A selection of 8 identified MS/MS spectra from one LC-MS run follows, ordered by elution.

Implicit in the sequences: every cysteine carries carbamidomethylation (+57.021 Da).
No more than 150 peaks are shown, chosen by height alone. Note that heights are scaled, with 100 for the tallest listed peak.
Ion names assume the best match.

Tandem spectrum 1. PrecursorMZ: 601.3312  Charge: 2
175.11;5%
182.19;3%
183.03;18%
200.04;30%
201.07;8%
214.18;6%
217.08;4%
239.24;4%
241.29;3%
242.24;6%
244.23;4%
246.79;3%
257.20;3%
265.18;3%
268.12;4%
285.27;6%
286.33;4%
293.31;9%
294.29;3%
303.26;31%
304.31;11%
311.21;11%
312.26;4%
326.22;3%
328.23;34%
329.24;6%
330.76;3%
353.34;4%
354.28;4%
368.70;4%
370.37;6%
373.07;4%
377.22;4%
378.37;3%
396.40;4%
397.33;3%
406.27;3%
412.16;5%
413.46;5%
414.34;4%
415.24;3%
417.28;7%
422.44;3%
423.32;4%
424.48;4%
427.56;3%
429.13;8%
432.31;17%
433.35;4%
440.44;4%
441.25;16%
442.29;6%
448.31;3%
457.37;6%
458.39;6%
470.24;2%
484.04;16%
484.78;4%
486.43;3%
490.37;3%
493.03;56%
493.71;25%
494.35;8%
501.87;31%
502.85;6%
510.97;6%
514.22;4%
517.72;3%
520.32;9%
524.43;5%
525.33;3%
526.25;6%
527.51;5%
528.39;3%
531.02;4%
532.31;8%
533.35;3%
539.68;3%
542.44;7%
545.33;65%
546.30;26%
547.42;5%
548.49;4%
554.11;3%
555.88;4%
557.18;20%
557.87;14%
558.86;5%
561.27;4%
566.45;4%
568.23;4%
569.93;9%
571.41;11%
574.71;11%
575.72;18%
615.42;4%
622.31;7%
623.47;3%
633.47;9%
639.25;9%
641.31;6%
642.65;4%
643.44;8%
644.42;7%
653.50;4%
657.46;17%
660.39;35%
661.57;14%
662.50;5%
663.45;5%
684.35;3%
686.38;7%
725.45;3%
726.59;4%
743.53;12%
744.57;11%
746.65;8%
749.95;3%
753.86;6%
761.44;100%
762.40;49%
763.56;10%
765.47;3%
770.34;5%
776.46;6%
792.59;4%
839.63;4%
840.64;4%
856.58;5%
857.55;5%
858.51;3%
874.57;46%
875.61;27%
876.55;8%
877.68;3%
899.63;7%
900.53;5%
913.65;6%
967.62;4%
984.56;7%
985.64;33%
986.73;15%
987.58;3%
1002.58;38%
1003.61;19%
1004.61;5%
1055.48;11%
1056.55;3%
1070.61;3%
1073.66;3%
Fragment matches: 303.26: y2; 432.31: y3; 545.33: y4; 660.39: y5; 761.44: y6; 874.57: y7; 1002.58: y8; 501.87: y8++; 200.04: b2; 328.23: b3; 441.25: b4; 657.46: b6; 770.34: b7; 1055.48: b9; 285.27: y2-H2O; 984.56: y8-H2O; 182.19: b2-H2O; 183.03: b2-NH3; 311.21: b3-NH3; 423.32: b4-H2O; 639.25: b6-H2O; 433.35: y3 isotope; 442.29: b4 isotope; 546.30: y4 isotope; 661.57: y5 isotope; 762.40: y6 isotope; 875.61: y7 isotope; 1003.61: y8 isotope; 1056.55: b9 isotope
Ranked matches: {"AQQLTDLERK": "99%"}
Mods: none
Observed mass: 1200.648 Da
Order taken from the database: A1-Q2

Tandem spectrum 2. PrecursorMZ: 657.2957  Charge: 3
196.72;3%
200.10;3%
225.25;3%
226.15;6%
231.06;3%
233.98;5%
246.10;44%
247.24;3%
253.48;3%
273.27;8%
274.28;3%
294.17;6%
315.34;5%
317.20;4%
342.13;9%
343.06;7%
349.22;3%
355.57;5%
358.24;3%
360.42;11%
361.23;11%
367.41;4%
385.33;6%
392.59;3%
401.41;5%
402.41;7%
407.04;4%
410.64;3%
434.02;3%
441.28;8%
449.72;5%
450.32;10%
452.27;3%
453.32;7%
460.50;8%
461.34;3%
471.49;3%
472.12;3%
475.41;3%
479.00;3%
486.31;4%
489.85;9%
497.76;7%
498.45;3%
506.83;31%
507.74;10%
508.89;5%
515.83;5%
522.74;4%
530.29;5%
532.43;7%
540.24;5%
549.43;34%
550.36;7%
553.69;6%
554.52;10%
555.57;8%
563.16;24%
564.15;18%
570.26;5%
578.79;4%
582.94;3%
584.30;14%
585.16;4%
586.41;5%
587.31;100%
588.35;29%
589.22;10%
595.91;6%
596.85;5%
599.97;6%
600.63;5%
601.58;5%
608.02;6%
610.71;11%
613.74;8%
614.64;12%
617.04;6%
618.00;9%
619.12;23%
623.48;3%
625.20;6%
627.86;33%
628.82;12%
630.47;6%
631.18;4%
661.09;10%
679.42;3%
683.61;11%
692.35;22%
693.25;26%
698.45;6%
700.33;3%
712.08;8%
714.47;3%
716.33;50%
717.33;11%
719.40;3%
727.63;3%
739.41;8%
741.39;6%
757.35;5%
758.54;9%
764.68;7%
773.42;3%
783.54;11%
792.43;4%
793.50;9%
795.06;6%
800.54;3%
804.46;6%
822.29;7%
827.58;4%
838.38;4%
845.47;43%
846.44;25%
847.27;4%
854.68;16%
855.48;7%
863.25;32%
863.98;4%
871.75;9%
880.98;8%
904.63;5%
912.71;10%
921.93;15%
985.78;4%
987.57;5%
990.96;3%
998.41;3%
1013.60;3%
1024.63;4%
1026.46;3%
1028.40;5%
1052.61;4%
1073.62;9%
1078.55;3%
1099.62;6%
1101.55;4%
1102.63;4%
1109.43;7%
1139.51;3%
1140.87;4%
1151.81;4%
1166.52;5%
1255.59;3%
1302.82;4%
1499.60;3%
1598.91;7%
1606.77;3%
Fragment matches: 246.10: y2; 361.23: y3; 587.31: y5; 716.33: y6; 845.47: y7; 614.64: y15+++; 226.15: b2; 506.83: b8++; 563.16: b9++; 627.86: b10++; 692.35: b11++; 863.25: b14++; 554.52: b9-H2O++; 683.61: b11-H2O++; 588.35: y5 isotope; 717.33: y6 isotope; 846.44: y7 isotope
Ranked matches: {"KPM[+15.9949]SWHDNLEEPEDAR": "98%"}
Mods: oxidation on M3
Observed mass: 1968.865 Da
Order taken from the database: M3-N8, P12-E13, A15-R16

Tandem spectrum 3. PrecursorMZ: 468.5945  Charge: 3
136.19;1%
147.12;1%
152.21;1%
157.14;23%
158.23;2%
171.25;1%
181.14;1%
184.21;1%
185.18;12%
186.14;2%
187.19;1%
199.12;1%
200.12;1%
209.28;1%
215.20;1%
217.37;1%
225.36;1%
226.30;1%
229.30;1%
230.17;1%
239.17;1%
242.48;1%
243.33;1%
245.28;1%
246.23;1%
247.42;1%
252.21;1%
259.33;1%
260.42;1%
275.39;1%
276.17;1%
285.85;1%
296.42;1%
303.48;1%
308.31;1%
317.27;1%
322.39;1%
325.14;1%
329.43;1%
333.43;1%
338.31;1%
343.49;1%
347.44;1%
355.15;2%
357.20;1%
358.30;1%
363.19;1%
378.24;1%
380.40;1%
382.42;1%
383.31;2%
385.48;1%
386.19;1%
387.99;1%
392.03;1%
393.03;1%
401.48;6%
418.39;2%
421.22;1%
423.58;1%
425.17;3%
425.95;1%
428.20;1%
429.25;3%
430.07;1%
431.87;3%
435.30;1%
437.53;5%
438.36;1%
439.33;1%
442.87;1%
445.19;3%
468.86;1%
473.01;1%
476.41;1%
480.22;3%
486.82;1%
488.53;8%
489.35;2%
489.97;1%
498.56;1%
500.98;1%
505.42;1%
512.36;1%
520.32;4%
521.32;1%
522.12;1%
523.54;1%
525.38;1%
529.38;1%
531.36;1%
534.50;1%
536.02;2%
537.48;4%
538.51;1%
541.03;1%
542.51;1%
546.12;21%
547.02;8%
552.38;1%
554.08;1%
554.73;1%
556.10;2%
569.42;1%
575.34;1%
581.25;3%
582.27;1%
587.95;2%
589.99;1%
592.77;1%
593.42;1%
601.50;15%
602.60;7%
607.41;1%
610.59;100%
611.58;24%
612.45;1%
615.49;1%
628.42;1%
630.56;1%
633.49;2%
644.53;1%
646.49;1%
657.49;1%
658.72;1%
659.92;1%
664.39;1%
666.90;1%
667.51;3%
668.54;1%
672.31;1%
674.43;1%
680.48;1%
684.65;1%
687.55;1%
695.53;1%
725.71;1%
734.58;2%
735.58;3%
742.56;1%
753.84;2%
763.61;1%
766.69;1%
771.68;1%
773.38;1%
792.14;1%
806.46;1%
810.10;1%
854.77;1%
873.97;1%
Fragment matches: 520.32: y4; 431.87: y7++; 488.53: y8++; 546.12: y9++; 610.59: y10++; 185.18: b2; 429.25: b4; 601.50: y10-H2O++; 157.14: a2; 430.07: b4 isotope; 521.32: y4 isotope
Ranked matches: {"ALEDLKTLGCRK": "99%"}
Mods: only the fixed ones
Observed mass: 1402.762 Da
Order taken from the database: A1-L2, K6-L8, G9-K12

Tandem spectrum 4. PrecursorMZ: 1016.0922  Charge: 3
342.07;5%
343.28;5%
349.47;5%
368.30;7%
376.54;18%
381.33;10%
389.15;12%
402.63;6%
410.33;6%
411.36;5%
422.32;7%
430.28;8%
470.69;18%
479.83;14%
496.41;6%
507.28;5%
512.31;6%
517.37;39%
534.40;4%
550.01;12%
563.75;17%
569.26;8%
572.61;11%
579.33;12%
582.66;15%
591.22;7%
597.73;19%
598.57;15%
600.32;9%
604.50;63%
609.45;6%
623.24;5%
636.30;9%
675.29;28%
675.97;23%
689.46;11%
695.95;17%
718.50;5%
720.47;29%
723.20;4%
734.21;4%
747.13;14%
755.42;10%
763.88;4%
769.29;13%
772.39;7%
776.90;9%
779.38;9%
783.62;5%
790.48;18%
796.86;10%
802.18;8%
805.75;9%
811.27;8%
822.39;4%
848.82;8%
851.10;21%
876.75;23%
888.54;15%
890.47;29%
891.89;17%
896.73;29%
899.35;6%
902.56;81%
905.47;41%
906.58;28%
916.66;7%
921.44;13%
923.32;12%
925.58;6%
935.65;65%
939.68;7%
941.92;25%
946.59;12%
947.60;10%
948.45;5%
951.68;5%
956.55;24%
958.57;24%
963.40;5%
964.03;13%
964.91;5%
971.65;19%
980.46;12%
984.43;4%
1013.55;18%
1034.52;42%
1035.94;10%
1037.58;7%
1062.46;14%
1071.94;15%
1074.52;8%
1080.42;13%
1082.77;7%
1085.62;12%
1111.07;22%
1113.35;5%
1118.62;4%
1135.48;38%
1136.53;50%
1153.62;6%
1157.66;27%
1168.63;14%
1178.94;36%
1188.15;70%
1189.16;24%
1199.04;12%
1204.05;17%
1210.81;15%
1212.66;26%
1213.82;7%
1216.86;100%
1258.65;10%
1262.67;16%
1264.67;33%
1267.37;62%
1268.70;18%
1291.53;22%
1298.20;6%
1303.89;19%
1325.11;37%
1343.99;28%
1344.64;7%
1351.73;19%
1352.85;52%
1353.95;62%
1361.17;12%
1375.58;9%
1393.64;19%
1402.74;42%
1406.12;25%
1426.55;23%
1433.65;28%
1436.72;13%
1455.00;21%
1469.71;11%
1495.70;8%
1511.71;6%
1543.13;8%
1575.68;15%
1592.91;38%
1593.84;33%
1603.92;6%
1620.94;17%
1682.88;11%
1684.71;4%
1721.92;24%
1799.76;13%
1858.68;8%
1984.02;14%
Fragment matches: 343.28: y3; 430.28: y4; 517.37: y5; 604.50: y6; 675.29: y7; 790.48: y8; 905.47: y9; 1034.52: y10; 1135.48: y11; 1264.67: y12; 1351.73: y13; 1495.70: y15; 1592.91: y16; 796.86: y16++; 1721.92: y17; 1858.68: y18; 1080.42: y21++; 1188.15: y23++; 1216.86: y24++; 1267.37: y25++; 902.56: y27+++; 1402.74: y28++; 935.65: y28+++; 342.07: b3; 848.82: b17++; 891.89: b18++; 956.55: b19++; 1352.85: b27++; 772.39: y8-H2O; 888.54: y9-NH3; 1118.62: y11-NH3; 381.33: b4-H2O; 496.41: b5-H2O; 1436.72: b29++ or b14-H2O; 906.58: y9 isotope; 1593.84: y16 isotope
Ranked matches: {"ELVGDTGSQEGDHEPSGSETEDDASSSAPR": "99%"}
Mods: none
Observed mass: 3045.255 Da
Order taken from the database: E1-L2, G4-D5, S8-Q9, E10-D12, S16-G17, A28-R30

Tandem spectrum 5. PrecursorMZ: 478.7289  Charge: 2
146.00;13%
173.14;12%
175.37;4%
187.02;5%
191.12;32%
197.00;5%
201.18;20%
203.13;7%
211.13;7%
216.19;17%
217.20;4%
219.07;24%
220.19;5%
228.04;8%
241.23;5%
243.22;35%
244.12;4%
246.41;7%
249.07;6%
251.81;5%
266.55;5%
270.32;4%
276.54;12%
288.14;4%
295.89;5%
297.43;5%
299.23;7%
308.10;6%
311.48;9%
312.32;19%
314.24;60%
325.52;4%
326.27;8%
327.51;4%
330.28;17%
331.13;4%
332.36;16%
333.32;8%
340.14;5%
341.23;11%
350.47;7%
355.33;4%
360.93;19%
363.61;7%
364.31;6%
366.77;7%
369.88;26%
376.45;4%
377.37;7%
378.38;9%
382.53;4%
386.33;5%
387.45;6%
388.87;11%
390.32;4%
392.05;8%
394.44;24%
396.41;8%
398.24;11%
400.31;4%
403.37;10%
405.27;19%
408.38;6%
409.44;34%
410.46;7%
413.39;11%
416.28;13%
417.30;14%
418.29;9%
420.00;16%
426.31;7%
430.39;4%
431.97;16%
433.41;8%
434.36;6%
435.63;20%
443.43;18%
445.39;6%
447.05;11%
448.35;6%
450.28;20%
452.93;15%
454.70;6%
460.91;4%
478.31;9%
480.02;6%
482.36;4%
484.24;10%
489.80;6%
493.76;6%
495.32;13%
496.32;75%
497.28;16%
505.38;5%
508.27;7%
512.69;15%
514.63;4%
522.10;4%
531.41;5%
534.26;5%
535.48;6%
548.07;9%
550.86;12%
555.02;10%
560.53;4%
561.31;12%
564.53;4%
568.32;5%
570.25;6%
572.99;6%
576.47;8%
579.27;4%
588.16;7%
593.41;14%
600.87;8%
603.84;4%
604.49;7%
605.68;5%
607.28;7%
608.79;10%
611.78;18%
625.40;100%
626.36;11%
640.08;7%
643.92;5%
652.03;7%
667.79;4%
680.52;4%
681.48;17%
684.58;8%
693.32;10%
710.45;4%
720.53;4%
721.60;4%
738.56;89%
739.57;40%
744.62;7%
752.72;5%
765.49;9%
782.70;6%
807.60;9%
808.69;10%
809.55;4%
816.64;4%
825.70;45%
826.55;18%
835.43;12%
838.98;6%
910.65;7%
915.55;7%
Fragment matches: 175.37: y1; 246.41: y2; 409.44: y3; 496.32: y4; 625.40: y5; 738.56: y6; 369.88: y6++; 825.70: y7; 413.39: y7++; 219.07: b2; 332.36: b3; 720.53: y6-H2O; 201.18: b2-H2O; 314.24: b3-H2O; 693.32: b6-H2O; 191.12: a2; 410.46: y3 isotope; 497.28: y4 isotope; 626.36: y5 isotope; 739.57: y6 isotope; 826.55: y7 isotope
Ranked matches: {"MSLESYAR": "99%"}
Mods: none
Observed mass: 955.443 Da
Order taken from the database: none

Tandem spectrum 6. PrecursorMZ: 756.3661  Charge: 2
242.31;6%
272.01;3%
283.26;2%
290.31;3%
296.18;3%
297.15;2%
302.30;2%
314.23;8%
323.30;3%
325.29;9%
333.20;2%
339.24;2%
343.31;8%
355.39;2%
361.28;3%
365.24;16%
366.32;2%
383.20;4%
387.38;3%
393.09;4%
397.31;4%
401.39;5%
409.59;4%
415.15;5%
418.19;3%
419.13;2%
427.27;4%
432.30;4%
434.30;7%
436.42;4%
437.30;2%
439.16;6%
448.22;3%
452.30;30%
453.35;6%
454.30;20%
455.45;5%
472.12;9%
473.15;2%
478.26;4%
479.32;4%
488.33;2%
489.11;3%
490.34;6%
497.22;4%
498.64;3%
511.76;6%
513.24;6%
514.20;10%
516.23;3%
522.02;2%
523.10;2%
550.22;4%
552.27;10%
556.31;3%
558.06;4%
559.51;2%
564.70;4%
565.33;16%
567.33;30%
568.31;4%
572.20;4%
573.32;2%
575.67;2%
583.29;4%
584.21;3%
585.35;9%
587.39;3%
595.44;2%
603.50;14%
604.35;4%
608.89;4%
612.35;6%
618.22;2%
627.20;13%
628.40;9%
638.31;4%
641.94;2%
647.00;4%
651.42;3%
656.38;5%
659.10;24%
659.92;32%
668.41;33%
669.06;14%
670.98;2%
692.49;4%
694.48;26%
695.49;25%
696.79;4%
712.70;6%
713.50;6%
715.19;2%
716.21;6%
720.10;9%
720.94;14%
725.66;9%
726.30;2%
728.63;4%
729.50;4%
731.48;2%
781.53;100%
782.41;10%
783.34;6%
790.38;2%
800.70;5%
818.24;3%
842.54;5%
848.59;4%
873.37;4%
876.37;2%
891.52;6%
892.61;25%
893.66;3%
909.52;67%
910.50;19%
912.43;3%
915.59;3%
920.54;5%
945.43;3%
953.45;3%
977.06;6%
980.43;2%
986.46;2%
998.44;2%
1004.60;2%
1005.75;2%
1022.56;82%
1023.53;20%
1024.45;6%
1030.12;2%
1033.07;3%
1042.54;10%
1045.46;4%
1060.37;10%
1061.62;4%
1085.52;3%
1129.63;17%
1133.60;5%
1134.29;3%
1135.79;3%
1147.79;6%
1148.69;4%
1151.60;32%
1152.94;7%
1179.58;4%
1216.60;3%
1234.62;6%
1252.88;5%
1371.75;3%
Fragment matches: 365.24: y3; 452.30: y4; 565.33: y5; 694.48: y6; 781.53: y7; 909.52: y8; 1022.56: y9; 1151.60: y10; 627.20: y11++; 720.94: y13++; 361.28: b4; 490.34: b5; 603.50: b6; 731.48: b7; 434.30: y4-H2O; 891.52: y8-H2O; 1004.60: y9-H2O; 1133.60: y10-H2O; 567.33: y10-H2O++; 668.41: y12-H2O++; 343.31: b4-H2O; 585.35: b6-H2O; 1042.54: b10-H2O; 1129.63: b11-H2O; 1216.60: b12-H2O; 333.20: a4; 366.32: y3 isotope; 453.35: y4 isotope; 604.35: b6 isotope; 782.41: y7 isotope; 910.50: y8 isotope; 1023.53: y9 isotope
Ranked matches: {"ASTTEIQSELSSMK": "99%"}
Mods: none
Observed mass: 1510.718 Da
Order taken from the database: S2-T3, S12-K14

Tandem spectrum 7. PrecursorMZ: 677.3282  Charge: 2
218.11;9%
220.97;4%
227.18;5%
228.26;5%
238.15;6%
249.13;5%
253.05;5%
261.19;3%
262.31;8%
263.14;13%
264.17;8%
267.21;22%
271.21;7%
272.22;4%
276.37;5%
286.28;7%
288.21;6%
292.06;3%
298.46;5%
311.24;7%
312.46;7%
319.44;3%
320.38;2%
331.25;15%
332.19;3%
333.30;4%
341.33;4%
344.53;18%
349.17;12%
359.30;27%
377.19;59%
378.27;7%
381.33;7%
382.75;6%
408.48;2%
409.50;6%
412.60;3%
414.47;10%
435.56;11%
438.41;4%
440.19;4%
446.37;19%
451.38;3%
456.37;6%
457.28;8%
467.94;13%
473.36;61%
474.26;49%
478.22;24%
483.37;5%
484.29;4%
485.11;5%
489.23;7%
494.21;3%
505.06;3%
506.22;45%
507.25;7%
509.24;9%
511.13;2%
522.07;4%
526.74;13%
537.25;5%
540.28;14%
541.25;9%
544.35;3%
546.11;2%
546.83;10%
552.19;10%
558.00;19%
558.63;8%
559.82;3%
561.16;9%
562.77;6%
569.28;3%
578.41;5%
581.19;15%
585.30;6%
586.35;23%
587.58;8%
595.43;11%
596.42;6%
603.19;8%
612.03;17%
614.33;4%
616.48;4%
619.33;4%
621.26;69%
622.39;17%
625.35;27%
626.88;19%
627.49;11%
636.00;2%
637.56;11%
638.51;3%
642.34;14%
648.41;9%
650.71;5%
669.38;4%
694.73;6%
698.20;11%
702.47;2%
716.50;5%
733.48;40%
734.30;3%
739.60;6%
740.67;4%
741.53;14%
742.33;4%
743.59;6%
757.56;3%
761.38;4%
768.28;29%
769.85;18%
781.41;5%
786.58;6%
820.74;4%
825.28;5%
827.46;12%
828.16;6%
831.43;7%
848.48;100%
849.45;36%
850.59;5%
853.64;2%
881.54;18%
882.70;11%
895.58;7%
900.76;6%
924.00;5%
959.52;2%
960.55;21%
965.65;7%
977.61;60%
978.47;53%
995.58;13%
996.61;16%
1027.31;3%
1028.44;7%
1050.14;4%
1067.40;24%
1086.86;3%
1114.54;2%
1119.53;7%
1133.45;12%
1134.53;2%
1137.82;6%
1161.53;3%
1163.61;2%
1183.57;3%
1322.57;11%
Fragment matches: 288.21: y2; 359.30: y3; 473.36: y4; 586.35: y5; 733.48: y6; 848.48: y7; 977.61: y8; 1114.54: y9; 558.00: y9++; 377.19: b3; 506.22: b4; 621.26: b5; 768.28: b6; 881.54: b7; 995.58: b8; 271.21: y2-NH3; 831.43: y7-NH3; 959.52: y8-H2O; 960.55: y8-NH3; 489.23: b4-NH3; 603.19: b5-H2O; 1161.53: b10-H2O; 349.17: a3; 478.22: a4; 378.27: b3 isotope; 507.25: b4 isotope; 622.39: b5 isotope; 734.30: y6 isotope; 849.45: y7 isotope; 882.70: b7 isotope
Ranked matches: {"[-17.0265]-QQHEDFINAIR": "99%"}
Mods: cyclisation to pyroglutamate on the N-terminus
Observed mass: 1352.642 Da
Order taken from the database: Q1-Q2, I10-R11

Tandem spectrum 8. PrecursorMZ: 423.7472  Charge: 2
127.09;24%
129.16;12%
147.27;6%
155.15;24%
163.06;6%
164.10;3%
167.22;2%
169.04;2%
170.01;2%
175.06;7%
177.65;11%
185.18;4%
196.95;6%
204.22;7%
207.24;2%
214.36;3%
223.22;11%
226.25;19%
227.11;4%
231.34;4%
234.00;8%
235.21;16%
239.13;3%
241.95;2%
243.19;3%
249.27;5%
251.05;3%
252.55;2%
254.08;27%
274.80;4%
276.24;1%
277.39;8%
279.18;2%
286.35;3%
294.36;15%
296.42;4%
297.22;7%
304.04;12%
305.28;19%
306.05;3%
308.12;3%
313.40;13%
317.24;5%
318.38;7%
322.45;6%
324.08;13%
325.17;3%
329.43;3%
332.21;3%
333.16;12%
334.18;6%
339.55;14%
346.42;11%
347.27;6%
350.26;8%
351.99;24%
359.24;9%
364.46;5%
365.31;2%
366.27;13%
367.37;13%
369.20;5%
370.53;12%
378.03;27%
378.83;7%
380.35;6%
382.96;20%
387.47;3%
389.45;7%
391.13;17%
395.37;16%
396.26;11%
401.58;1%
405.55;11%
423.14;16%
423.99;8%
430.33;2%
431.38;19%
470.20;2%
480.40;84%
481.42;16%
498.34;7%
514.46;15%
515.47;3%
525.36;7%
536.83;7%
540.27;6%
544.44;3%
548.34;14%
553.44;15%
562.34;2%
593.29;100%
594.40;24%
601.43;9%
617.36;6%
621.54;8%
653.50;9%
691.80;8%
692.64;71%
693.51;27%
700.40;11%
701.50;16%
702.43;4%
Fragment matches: 147.27: y1; 294.36: y2; 480.40: y3; 593.29: y4; 692.64: y5; 395.37: y6++; 155.15: b2; 254.08: b3; 553.44: b5; 700.40: b6; 129.16: y1-H2O; 276.24: y2-H2O; 127.09: a2; 226.25: a3; 481.42: y3 isotope; 594.40: y4 isotope; 693.51: y5 isotope
Ranked matches: {"GPVLWFK": "99%"}
Mods: none
Observed mass: 845.480 Da
Order taken from the database: none

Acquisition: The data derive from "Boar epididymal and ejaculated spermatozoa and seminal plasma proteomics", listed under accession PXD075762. Organism: Sus scrofa domesticus. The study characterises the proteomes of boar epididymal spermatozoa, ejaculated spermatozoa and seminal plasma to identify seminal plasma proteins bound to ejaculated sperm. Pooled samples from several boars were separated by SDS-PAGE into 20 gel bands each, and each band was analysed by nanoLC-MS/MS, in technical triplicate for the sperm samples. The digesting enzyme was trypsin. Acquisition details: instrument LTQ Orbitrap Velos, fragmentation CID. Expect fragment mass errors of up to 0.5 m/z.